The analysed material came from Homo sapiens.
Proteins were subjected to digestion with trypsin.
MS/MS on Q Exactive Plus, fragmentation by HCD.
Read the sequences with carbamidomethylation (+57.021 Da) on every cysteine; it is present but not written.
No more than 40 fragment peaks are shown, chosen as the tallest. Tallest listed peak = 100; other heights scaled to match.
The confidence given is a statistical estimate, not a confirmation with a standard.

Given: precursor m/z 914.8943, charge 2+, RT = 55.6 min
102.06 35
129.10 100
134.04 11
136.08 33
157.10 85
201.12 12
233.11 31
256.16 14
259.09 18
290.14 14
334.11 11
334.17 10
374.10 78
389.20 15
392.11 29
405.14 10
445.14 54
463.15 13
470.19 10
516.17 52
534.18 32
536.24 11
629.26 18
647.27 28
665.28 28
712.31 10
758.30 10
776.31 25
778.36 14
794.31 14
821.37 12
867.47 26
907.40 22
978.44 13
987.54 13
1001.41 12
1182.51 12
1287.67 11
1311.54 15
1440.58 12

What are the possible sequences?
EDM[Oxidation]AALEKDYEEVGVD [high, 99%]

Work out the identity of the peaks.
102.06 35 a1
129.10 100 int VG-CO
134.04 11 y1
136.08 33 Y immonium
157.10 85 int VG
201.12 12 ?
233.11 31 y2
256.16 14 int AAL
259.09 18 int EE
290.14 14 y3
334.11 11 int DM[Oxidation]A
334.17 10 ?
374.10 78 b3-H2O
389.20 15 y4
392.11 29 b3
405.14 10 int DM[Oxidation]AA
445.14 54 b4-H2O
463.15 13 b4
470.19 10 b5-CH4SO
516.17 52 b5-H2O
534.18 32 b5
536.24 11 int EKDY
629.26 18 b6-H2O
647.27 28 b6
665.28 28 ?
712.31 10 b7-CH4SO
758.30 10 b7-H2O
776.31 25 b7
778.36 14 ?
794.31 14 ?
821.37 12 ?
867.47 26 ?
907.40 22 ?
978.44 13 ?
987.54 13 ?
1001.41 12 ?
1182.51 12 b10
1287.67 11 ?
1311.54 15 b11
1440.58 12 b12